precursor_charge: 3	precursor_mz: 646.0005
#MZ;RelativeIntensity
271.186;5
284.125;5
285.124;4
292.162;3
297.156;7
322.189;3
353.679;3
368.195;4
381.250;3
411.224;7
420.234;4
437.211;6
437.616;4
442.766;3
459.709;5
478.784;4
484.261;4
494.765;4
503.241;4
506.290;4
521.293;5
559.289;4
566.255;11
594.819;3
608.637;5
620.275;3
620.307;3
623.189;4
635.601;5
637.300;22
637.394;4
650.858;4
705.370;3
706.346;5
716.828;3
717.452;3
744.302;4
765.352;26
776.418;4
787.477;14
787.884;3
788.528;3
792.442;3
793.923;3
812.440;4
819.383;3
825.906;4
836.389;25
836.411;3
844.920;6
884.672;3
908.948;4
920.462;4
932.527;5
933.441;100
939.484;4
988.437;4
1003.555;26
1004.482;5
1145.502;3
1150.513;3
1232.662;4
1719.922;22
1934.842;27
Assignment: TDPAIHALLAPAQAEFDR (prob. 99%)
Formula: C86H134N24O27
Calculated monoisotopic mass: 1934.9850 Da
Mass error: -2.8 ppm
Backbone bonds with an ion: 11 of 17
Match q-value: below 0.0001
Protein: AcrR-family transcriptional regulator (CCNA_03453, A0A0H3CD48)
Position in protein: 120-137
Observed mass: 1934.980 Da
Peak assignments: 437.21 y3 +FDR | 566.26 y4 +E | 637.30 y5 +A | 765.35 y6 +Q | 836.39 y7 +A | 933.44 y8 +P | 1004.48 y9 +A | 559.29 y10^2 +L | 776.42 y14^2 | 1719.92 y16 +PA | 706.35 b7 | 353.68 b7^2 | 932.53 b9 +LL | 1003.56 b10 +A | 620.28 y5-17 | 284.13 int. DPA | 297.16 int. PAQ | 322.19 int. AIH | 368.20 int. APAQ

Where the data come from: Sample species: Caulobacter vibrioides NA1000. Digestion protease: trypsin. Spectrometer: timsTOF Pro.